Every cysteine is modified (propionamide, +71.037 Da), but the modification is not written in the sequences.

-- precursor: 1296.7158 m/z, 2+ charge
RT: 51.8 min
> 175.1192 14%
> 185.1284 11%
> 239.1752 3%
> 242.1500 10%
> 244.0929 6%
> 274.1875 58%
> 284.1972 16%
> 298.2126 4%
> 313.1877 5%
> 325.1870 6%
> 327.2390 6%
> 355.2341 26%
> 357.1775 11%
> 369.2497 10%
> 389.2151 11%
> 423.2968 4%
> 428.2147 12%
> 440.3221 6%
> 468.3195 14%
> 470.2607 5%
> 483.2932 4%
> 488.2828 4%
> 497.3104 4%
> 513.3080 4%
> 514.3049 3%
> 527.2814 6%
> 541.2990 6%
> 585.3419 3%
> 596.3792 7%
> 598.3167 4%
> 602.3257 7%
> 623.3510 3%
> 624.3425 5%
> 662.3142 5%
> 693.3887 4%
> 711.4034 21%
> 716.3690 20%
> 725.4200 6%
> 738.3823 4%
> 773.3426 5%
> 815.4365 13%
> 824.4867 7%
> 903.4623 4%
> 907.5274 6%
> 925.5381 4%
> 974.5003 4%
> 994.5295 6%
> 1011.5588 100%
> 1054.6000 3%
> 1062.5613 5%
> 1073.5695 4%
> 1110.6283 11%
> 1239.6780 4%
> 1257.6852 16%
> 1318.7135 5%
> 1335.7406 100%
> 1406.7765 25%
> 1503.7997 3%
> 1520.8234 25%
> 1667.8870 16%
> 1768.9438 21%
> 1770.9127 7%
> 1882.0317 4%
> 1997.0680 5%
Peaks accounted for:
* 175.1192 = y1
* 274.1875 = y2
* 389.2151 = y3
* 488.2828 = y4
* 602.3257 = y5
* 716.3690 = y6
* 815.4365 = y7
* 1011.5588 = y9
* 1110.6283 = y10
* 1335.7406 = y12
* 1406.7765 = y13
* 1520.8234 = y14
* 1667.8870 = y15
* 1768.9438 = y16
* 1882.0317 = y17
* 185.1284 = b2
* 284.1972 = b3
* 355.2341 = b4
* 468.3195 = b5
* 596.3792 = b6
* 711.4034 = b7
* 824.4867 = b8
* 925.5381 = b9
* 1257.6852 = b12
* 994.5295 = y9-NH3
* 1318.7135 = y12-NH3
* 1503.7997 = y14-NH3
* 693.3887 = b7-H2O
* 907.5274 = b9-H2O
* 1054.6000 = b10-H2O
* 1239.6780 = b12-H2O
* 327.2390 = a4
* 440.3221 = a5
* 242.1500 = internal-LQ
* 244.0929 = internal-QD
* 313.1877 = internal-ALQ
* 325.1870 = internal-PQV
* 357.1775 = internal-LQD
* 428.2147 = internal-ALQD
* 470.2607 = internal-LQDI
* 623.3510 = internal-PVVNNV
Putative IDs:
1. LAVALQDITFNAPQVPVVNNVDVR 0.99
Precursor mass error: +3.8 ppm | Share of listed intensity explained: 86% | Backbone bonds with an ion: 20 of 23 | Measured neutral mass: 2591.417 Da

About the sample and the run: The proteins underwent trypsin digestion. Tandem mass spectra were obtained on Q Exactive.